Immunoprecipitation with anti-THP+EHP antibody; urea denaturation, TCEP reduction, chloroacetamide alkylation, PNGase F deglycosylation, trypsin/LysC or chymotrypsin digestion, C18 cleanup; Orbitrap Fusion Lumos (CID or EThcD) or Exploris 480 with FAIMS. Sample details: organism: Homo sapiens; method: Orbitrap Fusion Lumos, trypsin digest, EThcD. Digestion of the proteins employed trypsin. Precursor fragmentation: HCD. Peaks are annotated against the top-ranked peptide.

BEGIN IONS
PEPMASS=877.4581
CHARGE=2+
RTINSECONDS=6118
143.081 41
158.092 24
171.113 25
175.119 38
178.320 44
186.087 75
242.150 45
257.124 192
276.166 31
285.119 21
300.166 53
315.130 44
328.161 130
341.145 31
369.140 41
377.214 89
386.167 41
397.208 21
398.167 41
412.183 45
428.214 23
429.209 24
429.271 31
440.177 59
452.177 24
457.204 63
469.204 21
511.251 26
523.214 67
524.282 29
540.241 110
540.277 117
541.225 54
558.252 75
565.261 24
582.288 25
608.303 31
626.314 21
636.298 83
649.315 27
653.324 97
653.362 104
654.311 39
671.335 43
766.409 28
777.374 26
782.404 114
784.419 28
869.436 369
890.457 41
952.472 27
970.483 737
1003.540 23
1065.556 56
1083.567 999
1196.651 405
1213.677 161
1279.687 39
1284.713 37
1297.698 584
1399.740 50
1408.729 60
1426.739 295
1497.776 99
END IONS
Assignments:
* 175.119 = y1 +R
* 276.166 = y2 +T
* 377.214 = y3 +T
* 540.277 = y4 +Y
* 653.362 = y5 +L
* 782.404 = y6 +E
* 869.436 = y7 +S
* 970.483 = y8 +T
* 1083.567 = y9 +L
* 1196.651 = y10 +I
* 1297.698 = y11 +T
* 1426.739 = y12 +E
* 1497.776 = y13 +A
* 143.081 = b2 +AA
* 257.124 = b3 +N
* 328.161 = b4 +A
* 457.204 = b5 +E
* 558.252 = b6 +T
* 671.335 = b7 +I
* 784.419 = b8 +L
* 158.092 = y1-NH3
* 952.472 = y8-H2O
* 1065.556 = y9-H2O
* 1279.687 = y11-H2O
* 1408.729 = y12-H2O
* 440.177 = b5-NH3
* 540.241 = b6-H2O
* 541.225 = b6-NH3
* 653.324 = b7-H2O
* 654.311 = b7-NH3
* 766.409 = b8-H2O
* 300.166 = a4
* 429.209 = a5
* 186.087 = internal AN
* 315.130 = internal NAE
* 386.167 = internal ANAE
* 429.271 = internal TILT
Shortlist:
#1 AANAETILTSELYTTR: 90%
Modifications: none; Chemical formula: C75H124N20O28; Mass error: +7.0 ppm; Explained intensity: 84%; Measured neutral mass: 1752.902 Da; Order not fixed by the main ion series: none